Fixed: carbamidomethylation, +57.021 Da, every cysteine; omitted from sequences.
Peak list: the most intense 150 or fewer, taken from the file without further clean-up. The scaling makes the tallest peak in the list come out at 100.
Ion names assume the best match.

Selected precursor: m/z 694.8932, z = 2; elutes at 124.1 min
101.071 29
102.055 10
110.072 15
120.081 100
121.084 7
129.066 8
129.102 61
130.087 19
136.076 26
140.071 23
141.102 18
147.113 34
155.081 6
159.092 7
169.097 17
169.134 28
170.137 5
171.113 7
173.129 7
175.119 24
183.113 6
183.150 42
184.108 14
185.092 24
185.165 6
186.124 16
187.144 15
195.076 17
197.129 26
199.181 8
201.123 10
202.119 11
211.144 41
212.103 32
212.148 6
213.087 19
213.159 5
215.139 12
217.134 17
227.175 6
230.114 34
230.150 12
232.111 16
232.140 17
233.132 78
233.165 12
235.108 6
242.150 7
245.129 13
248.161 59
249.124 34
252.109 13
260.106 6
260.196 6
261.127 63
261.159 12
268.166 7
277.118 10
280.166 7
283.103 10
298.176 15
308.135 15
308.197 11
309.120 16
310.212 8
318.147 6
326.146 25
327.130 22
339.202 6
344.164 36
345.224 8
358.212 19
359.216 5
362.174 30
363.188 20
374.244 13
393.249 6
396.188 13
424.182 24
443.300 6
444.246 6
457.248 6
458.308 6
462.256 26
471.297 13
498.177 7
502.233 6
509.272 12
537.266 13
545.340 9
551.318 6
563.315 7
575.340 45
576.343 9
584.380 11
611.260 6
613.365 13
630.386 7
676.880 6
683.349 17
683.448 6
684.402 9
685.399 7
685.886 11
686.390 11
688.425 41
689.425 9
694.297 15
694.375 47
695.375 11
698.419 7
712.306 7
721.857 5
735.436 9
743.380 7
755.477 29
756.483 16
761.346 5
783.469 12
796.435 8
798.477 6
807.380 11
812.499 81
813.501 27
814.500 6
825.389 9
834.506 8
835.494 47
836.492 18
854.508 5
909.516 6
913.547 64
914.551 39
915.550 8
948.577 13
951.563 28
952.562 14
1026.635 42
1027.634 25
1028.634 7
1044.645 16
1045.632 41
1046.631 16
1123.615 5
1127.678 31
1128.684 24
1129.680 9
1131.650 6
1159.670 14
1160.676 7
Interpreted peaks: 147.11 y1, 248.16 y2, 363.19 y3, 462.26 y4, 575.34 y5, 688.43 y6, 835.49 y7, 948.58 y8, 1045.63 y9, 1159.67 y10, 230.11 b2, 129.10 y1-H2O, 130.09 y1-NH3, 230.15 y2-H2O, 444.25 y4-H2O, 212.10 b2-H2O, 213.09 b2-NH3, 326.15 b3-H2O, 327.13 b3-NH3, 424.18 b4-NH3, 537.27 b5-NH3, 683.35 b6-H2O, 796.44 b7-H2O, 909.52 b8-H2O, 1123.62 b10-H2O, 101.07 a1, 202.12 a2, 685.89 p-H2O++, 358.21 PLF internal, 374.24 LFI internal, 471.30 PLFI internal, 584.38 PLFIL internal, 683.45 PLFILV internal, 120.08 imm F, 121.08 imm F isotope, 359.22 PLF internal isotope, 576.34 y5 isotope, 686.39 p-H2O++ isotope, 689.43 y6 isotope, 836.49 y7 isotope, 1046.63 y9 isotope, 1160.68 y10 isotope
Matches:
1. QTNPLFILVDTK, probability 99%
Modifications: none; Monoisotopic mass: 1387.7711 Da; Explained intensity: 35%; Bond coverage: 10 of 11; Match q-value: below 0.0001; Protein's organism: Dicentrarchus labrax; Observed mass: 1387.772 Da; Order taken from the database: Q1-T2

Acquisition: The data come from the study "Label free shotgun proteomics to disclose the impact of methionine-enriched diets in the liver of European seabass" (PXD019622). Sample from Dicentrarchus labrax. Experimental condition: material: liver; time: 85 days of feeding. Digestion: trypsin. Instrument = Q Exactive.